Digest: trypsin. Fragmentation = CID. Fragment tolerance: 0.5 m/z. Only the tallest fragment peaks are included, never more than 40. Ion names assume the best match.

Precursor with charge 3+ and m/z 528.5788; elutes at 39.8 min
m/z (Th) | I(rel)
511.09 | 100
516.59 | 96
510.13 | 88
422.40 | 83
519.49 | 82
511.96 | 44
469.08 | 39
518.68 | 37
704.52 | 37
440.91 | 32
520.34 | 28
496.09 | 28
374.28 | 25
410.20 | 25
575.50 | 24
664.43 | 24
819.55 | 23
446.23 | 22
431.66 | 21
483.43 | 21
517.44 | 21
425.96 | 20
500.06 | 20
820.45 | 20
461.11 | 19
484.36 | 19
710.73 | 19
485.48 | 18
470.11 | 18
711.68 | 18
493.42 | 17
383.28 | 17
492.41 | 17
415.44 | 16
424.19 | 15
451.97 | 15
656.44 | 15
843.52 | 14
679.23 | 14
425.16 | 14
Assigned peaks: y4 at 575.50; y5 +E at 704.52; y6 +D at 819.55; y7(2+) +T at 461.11; b6 at 664.43; b7(2+) +T at 383.28; b8(2+) +D at 440.91
Best candidate: YGKEDATDEEIWK
Conf.: 0.99
Mods: none | Elemental formula: C70H102N16O26 | Share of listed intensity explained: 14% | Bond coverage: 4 of 12 | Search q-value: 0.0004 | Protein: ATP-binding cassette, subfamily B (SAMN02745229_04103, A0A1M6GK23) | Location: 462-474 | Species: Butyrivibrio fibrisolvens | Neutral mass: 1582.715 Da | Residues the ladder does not order: Y1-A6, E10-K13